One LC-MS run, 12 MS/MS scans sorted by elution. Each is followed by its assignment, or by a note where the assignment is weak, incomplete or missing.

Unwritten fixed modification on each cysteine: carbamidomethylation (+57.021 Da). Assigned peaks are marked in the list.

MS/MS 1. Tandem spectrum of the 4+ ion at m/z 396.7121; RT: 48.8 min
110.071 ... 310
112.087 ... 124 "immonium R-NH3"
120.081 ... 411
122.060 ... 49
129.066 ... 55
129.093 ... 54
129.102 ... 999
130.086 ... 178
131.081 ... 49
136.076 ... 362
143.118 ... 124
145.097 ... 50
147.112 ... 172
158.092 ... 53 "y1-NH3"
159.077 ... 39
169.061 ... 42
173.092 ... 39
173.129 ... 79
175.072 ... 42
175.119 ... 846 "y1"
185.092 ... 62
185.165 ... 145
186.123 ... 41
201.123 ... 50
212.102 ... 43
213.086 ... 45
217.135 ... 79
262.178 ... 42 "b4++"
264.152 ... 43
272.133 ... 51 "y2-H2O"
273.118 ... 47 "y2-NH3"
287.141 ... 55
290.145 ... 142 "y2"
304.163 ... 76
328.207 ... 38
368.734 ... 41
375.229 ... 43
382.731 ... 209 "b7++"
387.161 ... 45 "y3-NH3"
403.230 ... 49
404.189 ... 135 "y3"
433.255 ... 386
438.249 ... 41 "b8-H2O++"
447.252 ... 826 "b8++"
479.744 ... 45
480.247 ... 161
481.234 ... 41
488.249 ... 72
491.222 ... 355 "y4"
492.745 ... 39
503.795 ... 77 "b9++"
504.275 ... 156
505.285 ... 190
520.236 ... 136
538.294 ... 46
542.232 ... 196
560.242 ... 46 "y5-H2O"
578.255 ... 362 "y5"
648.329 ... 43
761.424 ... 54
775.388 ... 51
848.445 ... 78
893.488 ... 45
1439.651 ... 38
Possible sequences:
1) R(me)RPVPSGELSSNDR [45%]
2) RR(me)PVPSGELSSNDR [45%]
3) something unlisted [10%]
These differ only in where the modification sits.

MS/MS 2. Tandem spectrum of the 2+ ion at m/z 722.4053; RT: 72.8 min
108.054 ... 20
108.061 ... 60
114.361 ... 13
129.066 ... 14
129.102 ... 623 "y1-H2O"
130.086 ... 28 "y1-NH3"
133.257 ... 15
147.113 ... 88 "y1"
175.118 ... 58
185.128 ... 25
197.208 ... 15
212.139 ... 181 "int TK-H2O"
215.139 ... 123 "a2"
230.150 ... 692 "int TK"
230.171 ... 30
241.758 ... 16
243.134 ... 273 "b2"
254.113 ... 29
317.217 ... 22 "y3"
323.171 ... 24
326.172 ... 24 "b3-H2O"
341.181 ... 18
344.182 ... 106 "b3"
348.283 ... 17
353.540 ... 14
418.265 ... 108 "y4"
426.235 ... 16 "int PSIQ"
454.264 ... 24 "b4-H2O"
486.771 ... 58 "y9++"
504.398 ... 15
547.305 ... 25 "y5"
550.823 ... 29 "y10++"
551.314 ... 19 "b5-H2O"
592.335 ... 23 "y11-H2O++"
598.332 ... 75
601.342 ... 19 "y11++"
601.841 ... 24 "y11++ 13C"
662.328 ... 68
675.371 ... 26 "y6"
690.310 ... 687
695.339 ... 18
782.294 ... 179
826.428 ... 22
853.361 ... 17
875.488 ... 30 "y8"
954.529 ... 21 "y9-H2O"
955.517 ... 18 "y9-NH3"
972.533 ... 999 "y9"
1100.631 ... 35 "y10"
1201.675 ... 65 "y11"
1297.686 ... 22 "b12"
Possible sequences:
1) LETKPSIQETGIK [99%]
Calculated monoisotopic mass: 1442.7981 Da
Share of listed intensity explained: 72%
Cleavages seen: 9 of 12
Stretches of unproven order: L1-E2, S6-I7, G11-I12

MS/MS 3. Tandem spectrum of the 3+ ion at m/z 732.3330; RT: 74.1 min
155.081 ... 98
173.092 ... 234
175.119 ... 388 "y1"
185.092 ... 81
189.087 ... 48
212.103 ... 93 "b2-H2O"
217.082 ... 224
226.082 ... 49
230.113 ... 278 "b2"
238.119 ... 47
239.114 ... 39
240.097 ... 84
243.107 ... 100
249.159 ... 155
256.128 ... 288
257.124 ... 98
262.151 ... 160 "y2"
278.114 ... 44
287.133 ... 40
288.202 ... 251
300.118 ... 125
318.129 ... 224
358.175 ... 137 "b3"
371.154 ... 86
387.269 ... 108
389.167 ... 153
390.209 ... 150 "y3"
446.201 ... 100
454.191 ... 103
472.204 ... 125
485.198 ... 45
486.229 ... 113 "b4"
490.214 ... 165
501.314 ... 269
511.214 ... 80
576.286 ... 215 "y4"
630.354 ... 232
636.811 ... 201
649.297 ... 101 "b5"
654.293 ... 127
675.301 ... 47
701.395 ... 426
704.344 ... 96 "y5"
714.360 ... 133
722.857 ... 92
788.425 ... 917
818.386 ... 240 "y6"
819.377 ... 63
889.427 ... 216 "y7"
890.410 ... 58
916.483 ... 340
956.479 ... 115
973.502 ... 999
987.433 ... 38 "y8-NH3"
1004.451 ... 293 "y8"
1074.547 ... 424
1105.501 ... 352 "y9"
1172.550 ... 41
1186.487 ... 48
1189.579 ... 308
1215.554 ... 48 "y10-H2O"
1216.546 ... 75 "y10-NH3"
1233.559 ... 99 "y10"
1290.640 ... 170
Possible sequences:
1) TQQQYNQAQTN(deam)ANQWQSR [85%]
2) TQQQYNQAQTNAN(deam)QWQSR [15%]
These differ only in where the modification sits.
Calculated monoisotopic mass: 2193.9788 Da
Share of listed intensity explained: 27%
Cleavages seen: 14 of 17
Stretches of unproven order: T1-Q2, N6-A8

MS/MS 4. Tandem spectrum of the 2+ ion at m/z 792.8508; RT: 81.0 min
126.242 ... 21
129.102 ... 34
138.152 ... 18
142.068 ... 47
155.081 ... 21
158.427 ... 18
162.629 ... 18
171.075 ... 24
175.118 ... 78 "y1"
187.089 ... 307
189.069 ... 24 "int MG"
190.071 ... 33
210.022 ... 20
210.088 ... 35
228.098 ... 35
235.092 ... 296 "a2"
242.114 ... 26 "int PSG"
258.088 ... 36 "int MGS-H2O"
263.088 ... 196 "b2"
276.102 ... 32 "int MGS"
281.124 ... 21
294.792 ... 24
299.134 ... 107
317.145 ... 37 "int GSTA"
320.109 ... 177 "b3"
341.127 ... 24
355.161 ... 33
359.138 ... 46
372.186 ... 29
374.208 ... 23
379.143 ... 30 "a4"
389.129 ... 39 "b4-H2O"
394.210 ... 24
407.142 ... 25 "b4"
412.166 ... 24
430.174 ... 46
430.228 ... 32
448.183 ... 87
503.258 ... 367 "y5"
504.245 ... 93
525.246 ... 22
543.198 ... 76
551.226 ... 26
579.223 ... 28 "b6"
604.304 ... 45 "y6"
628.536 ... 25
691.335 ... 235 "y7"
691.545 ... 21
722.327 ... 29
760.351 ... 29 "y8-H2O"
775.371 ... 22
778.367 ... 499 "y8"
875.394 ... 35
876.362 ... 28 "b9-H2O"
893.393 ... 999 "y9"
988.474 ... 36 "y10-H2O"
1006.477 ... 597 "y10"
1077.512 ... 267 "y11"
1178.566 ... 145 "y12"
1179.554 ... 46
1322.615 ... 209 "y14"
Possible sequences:
1) MMGSTALN(deam)SSTPSGSR [99%]
Calculated monoisotopic mass: 1583.6920 Da
Share of listed intensity explained: 74%
Cleavages seen: 11 of 15
Stretches of unproven order: P12-S15

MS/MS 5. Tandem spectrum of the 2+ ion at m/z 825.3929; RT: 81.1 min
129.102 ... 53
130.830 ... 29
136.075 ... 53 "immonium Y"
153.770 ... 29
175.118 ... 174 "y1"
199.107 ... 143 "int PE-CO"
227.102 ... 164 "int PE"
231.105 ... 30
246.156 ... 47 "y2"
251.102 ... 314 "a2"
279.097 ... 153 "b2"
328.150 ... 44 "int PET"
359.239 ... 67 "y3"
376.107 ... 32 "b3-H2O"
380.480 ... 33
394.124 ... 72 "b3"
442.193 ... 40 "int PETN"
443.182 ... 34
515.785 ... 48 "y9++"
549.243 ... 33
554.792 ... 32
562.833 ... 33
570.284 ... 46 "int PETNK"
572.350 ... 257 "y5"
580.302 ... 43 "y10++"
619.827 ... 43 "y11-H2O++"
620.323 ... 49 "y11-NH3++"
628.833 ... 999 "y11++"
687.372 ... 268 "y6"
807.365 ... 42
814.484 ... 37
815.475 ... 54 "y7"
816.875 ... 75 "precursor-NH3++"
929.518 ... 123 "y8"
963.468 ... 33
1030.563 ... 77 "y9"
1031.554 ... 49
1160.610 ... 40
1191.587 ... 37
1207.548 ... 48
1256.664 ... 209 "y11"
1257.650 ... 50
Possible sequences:
1) DYDPETNKN(deam)NVLAR [95%]
Calculated monoisotopic mass: 1648.7693 Da
Share of listed intensity explained: 85%
Cleavages seen: 11 of 13
Stretches of unproven order: D1-Y2, N10-V11

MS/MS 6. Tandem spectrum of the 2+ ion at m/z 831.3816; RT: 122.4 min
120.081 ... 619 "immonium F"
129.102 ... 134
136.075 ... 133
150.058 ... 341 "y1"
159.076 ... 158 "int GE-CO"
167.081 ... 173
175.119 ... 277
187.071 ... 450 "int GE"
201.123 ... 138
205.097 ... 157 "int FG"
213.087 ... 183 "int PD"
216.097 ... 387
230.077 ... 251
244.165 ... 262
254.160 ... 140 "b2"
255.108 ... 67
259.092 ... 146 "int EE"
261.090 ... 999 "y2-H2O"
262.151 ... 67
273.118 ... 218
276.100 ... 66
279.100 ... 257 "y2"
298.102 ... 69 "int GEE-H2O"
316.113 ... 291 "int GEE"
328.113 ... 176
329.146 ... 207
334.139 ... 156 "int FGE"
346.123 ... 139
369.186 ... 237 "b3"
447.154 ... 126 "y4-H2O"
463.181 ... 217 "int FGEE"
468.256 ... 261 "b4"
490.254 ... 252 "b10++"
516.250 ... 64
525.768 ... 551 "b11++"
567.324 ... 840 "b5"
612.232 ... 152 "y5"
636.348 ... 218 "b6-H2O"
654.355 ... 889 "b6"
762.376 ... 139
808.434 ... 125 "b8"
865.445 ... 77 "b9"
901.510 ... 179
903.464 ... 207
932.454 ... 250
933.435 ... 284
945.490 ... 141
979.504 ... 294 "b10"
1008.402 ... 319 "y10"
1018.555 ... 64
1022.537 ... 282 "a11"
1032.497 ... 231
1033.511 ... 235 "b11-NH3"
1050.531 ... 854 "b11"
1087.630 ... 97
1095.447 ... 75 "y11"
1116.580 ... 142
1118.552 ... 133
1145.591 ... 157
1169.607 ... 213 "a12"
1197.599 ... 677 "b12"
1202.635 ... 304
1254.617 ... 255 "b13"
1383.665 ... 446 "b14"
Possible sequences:
1) RPDVVSPGGNAFGEEM [99%]
Calculated monoisotopic mass: 1660.7515 Da
Share of listed intensity explained: 69%
Cleavages seen: 13 of 15
Stretches of unproven order: R1-P2, P7-G8

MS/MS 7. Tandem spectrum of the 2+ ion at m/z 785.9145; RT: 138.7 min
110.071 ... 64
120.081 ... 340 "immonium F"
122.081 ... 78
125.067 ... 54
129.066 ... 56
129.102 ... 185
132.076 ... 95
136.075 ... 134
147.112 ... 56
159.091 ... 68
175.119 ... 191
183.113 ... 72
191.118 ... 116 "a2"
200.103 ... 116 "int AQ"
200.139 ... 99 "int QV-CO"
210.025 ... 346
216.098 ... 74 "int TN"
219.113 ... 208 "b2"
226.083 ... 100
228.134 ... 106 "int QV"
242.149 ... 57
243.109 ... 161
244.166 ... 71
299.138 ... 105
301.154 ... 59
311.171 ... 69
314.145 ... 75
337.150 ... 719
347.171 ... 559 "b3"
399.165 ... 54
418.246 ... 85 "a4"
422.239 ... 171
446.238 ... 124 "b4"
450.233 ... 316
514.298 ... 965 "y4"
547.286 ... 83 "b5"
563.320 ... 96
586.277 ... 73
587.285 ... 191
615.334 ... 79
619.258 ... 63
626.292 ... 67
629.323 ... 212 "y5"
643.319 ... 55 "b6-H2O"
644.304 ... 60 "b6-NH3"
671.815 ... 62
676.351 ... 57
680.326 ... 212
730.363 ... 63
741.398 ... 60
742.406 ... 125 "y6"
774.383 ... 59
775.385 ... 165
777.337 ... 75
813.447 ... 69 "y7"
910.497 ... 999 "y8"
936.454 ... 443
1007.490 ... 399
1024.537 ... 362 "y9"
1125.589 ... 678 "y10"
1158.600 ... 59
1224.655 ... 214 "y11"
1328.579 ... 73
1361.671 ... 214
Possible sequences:
1) FAQVTNPAIDPLRE [99%]
Calculated monoisotopic mass: 1569.8151 Da
Share of listed intensity explained: 49%
Cleavages seen: 9 of 13
From protein: glutamate synthase (ferredoxin) (NIES30_03320, A0A1U7JBH5)
Stretches of unproven order: F1-A2, P11-E14

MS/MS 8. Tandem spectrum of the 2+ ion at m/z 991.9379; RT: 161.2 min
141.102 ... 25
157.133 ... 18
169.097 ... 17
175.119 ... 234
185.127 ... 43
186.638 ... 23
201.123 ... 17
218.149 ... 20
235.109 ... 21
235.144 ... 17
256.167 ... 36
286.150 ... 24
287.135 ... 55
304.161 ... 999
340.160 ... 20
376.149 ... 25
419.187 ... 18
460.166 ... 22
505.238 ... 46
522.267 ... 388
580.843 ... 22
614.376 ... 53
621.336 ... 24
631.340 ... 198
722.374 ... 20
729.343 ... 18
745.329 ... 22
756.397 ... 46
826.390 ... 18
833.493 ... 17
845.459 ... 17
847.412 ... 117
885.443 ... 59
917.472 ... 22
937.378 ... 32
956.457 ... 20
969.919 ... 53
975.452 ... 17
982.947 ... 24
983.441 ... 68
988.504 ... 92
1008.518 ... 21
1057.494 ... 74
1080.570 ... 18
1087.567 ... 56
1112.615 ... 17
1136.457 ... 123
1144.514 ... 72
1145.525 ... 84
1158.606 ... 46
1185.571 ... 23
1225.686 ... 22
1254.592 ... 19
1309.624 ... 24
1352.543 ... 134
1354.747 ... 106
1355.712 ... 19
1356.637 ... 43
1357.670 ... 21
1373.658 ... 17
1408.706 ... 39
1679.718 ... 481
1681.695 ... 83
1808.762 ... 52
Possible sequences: no confident match

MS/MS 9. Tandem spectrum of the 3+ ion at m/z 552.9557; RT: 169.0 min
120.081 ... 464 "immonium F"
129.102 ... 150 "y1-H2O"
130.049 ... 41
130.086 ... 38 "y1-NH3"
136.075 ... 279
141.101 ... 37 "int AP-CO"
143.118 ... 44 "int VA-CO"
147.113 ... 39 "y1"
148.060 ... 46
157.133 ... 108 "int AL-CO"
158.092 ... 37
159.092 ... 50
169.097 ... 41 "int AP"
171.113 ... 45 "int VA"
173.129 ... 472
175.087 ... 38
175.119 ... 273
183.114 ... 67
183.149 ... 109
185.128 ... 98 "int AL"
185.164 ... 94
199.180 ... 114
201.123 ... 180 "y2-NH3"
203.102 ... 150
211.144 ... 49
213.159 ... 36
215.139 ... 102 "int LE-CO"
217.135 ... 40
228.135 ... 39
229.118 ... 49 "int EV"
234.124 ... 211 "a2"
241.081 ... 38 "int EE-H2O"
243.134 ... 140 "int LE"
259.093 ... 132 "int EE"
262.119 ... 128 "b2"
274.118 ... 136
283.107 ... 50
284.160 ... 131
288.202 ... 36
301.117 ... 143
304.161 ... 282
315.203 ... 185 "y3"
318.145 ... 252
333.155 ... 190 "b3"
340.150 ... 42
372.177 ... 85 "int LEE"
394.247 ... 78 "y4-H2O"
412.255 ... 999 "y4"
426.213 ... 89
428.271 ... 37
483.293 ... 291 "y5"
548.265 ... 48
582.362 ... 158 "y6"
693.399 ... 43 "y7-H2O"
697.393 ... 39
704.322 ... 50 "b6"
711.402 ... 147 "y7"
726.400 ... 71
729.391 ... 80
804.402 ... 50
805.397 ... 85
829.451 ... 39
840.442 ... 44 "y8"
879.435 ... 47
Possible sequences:
1) NFALEELEEVAPPAK [99%]
Calculated monoisotopic mass: 1655.8407 Da
Share of listed intensity explained: 55%
Cleavages seen: 10 of 14
Stretches of unproven order: N1-F2, L4-E6, P13-A14

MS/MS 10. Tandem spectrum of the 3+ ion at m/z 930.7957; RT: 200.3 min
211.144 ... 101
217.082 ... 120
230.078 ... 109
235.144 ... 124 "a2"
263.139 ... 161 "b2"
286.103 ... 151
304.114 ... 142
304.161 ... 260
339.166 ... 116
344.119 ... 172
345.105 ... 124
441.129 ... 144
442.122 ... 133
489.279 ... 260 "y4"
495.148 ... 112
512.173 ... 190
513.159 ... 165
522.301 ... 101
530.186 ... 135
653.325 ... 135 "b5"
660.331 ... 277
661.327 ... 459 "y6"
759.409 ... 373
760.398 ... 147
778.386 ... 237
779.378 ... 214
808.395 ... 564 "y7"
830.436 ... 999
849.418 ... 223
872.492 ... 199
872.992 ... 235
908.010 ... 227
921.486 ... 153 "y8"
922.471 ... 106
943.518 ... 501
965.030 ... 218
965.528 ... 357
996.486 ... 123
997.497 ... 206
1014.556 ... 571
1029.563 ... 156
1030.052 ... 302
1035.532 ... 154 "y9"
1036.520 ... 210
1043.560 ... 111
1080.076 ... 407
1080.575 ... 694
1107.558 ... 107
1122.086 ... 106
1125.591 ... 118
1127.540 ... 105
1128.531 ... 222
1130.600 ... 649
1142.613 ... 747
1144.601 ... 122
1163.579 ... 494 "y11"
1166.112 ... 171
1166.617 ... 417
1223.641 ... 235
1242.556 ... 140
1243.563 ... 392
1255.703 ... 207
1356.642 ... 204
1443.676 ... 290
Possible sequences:
1) VYYNLLSGQAEDGTIGANLFGDSVQR selected as M+3 [90%]
Calculated monoisotopic mass: 2786.3511 Da
Share of listed intensity explained: 16%
Cleavages seen: 8 of 25
Stretches of unproven order: V1-Y2, Y3-L5, L6-I15, G16-A17, G21-D22, S23-R26

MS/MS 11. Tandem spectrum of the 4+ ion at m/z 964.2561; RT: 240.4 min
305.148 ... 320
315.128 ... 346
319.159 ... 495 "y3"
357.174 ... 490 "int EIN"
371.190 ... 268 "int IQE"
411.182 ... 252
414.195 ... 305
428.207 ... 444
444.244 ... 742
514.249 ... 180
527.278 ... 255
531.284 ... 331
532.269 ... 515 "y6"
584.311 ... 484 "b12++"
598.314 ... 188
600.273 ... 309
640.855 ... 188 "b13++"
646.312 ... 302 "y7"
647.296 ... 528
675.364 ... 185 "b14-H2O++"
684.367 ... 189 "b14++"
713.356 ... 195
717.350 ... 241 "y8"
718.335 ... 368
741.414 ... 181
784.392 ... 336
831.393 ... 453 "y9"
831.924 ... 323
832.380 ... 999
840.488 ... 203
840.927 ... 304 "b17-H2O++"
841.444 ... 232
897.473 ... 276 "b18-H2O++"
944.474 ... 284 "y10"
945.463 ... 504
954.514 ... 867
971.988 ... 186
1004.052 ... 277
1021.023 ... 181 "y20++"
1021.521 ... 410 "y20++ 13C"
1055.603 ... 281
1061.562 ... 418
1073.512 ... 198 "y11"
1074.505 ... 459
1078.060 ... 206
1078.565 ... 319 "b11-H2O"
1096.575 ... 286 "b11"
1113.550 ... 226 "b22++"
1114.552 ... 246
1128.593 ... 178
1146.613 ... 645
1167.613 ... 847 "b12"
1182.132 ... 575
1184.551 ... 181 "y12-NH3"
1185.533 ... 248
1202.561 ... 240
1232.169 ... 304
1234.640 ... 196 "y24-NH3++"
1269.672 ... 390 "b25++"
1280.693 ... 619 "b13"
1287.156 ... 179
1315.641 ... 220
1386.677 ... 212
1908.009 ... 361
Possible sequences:
1) VGILHSLSGTMAISETTLVDAEKLAIQEINANGGVN(deam)GK selected as M+2 [85%]
2) something unlisted [15%]
Calculated monoisotopic mass: 3850.9986 Da
Share of listed intensity explained: 38%
Cleavages seen: 14 of 37
Stretches of unproven order: V1-M11, E15-L18, V19-E22, K23-A25, I26-Q27, G33-V35, N36-K38

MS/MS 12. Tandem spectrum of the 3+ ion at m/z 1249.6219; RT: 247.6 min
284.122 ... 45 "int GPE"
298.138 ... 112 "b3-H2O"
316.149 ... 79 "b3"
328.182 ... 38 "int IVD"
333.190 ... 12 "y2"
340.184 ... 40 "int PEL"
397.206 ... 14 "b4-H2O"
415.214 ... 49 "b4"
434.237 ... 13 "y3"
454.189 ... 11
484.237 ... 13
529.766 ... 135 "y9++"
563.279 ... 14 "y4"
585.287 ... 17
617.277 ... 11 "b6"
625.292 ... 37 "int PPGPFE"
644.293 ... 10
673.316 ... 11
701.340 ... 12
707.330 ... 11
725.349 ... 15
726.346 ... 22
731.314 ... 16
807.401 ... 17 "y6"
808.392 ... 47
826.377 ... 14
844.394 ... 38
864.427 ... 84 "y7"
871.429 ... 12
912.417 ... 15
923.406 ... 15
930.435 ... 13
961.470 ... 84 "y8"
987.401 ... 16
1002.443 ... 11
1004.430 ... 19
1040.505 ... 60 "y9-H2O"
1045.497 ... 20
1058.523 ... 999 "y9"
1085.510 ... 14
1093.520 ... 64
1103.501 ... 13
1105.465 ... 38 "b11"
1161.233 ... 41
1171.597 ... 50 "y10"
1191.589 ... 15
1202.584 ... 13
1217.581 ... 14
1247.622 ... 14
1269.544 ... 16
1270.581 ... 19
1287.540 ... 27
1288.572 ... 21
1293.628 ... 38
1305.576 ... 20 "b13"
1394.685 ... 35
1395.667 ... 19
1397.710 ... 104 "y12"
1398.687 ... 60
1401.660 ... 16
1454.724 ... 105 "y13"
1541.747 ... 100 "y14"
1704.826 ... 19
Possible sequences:
1) DSIVDSSNDATSLIVDVLTGTTSGPELPPGPFETWK selected as M+1 [90%]
Calculated monoisotopic mass: 3744.8258 Da
Share of listed intensity explained: 73%
Cleavages seen: 16 of 35
Stretches of unproven order: D1-I3, D5-S6, S7-T11, S12-L13, I14-T22, P25-E26, P31-F32, W35-K36

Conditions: Taxonomy: Phormidium sp. OSCR. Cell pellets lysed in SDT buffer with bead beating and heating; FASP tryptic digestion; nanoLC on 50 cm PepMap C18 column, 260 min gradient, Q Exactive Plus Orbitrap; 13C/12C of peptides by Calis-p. Recorded for this sample: material: cell pellet; treatment: 13C-bicarbonate (2% 13C); setting: stirred photobioreactor, 16:8 h light:dark. Protease used: trypsin. Acquired with HCD fragmentation.